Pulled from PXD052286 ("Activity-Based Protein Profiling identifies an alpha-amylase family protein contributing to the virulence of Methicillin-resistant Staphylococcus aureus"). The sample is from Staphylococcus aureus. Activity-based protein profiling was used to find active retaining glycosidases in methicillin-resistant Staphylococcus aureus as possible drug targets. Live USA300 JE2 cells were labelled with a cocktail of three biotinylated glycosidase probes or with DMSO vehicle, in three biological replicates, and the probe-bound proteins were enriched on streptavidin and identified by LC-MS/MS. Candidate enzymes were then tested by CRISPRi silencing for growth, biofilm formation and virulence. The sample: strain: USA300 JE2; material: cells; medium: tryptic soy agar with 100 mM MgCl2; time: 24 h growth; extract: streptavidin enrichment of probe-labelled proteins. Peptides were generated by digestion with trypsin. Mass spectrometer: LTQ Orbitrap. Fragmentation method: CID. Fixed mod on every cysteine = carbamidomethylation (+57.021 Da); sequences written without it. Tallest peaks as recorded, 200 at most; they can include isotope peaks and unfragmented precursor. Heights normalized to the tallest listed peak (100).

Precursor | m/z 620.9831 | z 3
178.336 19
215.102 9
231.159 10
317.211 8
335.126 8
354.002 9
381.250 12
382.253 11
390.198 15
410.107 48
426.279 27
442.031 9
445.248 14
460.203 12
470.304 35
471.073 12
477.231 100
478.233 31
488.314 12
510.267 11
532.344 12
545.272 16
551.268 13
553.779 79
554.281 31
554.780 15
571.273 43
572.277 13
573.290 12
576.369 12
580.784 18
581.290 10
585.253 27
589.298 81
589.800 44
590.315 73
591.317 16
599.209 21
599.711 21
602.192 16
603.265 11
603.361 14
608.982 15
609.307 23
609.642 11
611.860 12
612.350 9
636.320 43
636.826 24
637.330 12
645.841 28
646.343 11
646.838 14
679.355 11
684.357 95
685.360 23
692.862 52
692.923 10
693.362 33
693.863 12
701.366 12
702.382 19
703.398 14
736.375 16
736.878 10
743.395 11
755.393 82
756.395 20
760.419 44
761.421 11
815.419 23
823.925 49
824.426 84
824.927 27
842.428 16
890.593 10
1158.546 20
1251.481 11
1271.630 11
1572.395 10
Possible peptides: {"DVDQLLASMQGILSENK": "confident, 99%"}
PTMs: none | Elemental formula: C78H133N21O29S | Calculated monoisotopic mass: 1859.9299 Da | Error: -1.3 ppm | Matched intensity: 62% | Cleavages seen: 11 of 16 | Species: Staphylococcus aureus | Precursor neutral mass: 1859.927 Da
Marked peaks:
b2: 215.102
y3: 390.198
y4-17: 460.203
y4: 477.231
y4 iso1: 478.233
y9^2: 510.267
y10^2: 553.779
y10^2 iso1: 554.281
y10^2 iso2: 554.780
b5: 571.273
b5 iso1: 572.277
y5-17: 573.290
y11-17^2: 580.784
y11-17^2 iso1: 581.290
y11^2: 589.298
y11^2 iso1: 589.800
y5: 590.315
y5 iso1: 591.317
y12^2: 645.841
y12^2 iso1: 646.343
b6: 684.357
b6 iso1: 685.360
y13^2: 702.382
y6: 703.398
y7-17: 743.395
b7: 755.393
b7 iso1: 756.395
y7: 760.419
y7 iso1: 761.421
y15-17^2: 815.419
y15^2: 823.925
y15^2 iso1: 824.426
y15^2 iso2: 824.927
b8: 842.428
b11: 1158.546
b12: 1271.630